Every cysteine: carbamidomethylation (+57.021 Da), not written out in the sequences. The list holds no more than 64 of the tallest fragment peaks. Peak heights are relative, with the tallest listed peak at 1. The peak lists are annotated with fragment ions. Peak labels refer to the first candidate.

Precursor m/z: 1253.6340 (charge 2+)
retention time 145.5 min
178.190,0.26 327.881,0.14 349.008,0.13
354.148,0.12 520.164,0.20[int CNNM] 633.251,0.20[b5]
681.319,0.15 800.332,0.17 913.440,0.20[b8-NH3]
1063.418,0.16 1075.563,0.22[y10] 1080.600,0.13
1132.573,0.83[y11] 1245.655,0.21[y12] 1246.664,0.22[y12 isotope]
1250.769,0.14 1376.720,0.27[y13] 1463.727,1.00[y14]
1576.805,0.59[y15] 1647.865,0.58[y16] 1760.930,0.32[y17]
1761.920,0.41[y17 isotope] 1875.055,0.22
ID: ICNNMLLAISMIGTAEAMNLGIR
Confidence: 90%
Modifications: only the fixed ones; Chemical formula: C105H184N30O32S4; Theoretical neutral mass: 2505.2576 Da; Precursor mass error: -1.6 ppm; Bond coverage: 9 of 22; Protein match: 3-hydroxyisobutyrate dehydrogenase, mitochondrial (HIBADH, P31937); Position in protein: 210-232; Taxon: Homo sapiens

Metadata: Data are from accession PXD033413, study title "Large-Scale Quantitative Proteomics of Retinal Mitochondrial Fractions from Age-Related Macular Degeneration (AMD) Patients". Organism: Homo sapiens. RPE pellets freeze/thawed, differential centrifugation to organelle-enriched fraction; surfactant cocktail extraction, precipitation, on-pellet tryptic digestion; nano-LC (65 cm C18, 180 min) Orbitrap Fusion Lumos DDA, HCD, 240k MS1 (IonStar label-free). Recorded for this sample: material: retinal pigment epithelium, organelle-enriched fraction; clinical group: no AMD (Minnesota Grading System stage 1). Peptides were produced with trypsin as the protease. Source instrument: Orbitrap Fusion Lumos.